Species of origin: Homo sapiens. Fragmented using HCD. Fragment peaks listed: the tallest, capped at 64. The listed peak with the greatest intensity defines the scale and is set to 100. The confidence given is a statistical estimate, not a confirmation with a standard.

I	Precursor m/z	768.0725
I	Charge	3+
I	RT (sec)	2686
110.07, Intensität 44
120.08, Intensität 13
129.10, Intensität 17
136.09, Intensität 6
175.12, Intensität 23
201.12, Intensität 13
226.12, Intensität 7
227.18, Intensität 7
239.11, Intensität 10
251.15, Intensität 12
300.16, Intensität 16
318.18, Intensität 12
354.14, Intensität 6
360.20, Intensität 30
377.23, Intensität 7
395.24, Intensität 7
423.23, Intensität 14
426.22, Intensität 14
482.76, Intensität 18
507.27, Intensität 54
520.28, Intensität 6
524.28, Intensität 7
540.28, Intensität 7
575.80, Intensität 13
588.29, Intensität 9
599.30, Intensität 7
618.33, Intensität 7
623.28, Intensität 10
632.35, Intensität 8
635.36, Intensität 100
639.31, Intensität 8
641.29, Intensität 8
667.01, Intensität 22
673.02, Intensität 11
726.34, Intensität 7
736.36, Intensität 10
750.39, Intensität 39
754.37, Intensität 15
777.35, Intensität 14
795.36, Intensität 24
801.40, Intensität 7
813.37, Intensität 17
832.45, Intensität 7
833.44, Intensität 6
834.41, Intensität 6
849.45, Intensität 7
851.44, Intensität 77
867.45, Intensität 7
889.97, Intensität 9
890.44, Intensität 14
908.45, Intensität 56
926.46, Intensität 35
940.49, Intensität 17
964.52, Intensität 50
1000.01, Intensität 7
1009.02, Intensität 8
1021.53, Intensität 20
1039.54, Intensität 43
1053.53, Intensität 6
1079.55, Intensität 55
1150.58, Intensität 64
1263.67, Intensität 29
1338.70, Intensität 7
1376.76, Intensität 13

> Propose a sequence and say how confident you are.
* ATIHTDSSLLLADITDKFGQR - 99%

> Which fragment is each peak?
immonium H 110.07
immonium F 120.08
y1 175.12
internal SL 201.12
internal LL 227.18
internal HT 239.11
internal IH 251.15
internal LAD 300.16
y5²⁺ 318.18
internal HTD 354.14
y3 360.20
a4 395.24
b4 423.23
y7²⁺ 426.22
y8²⁺ 482.76
y4 507.27
b10²⁺ 520.28
b5 524.28
y9²⁺ 540.28
y10²⁺ 575.80
y5-NH3 618.33
y5 635.36
b6 639.31
y18³⁺ 673.02
b7 726.34
y6 750.39
b8-H2O 795.36
b8 813.37
y15²⁺ 832.45
y7-NH3 834.41
y7 851.44
y16²⁺ 889.97
b9-H2O 908.45
b9 926.46
y17²⁺ 940.49
y8 964.52
y18-H2O²⁺ 1000.01
y18²⁺ 1009.02
b10-H2O 1021.53
b10 1039.54
y9 1079.55
y10 1150.58
y11 1263.67
b13 1338.70
y12 1376.76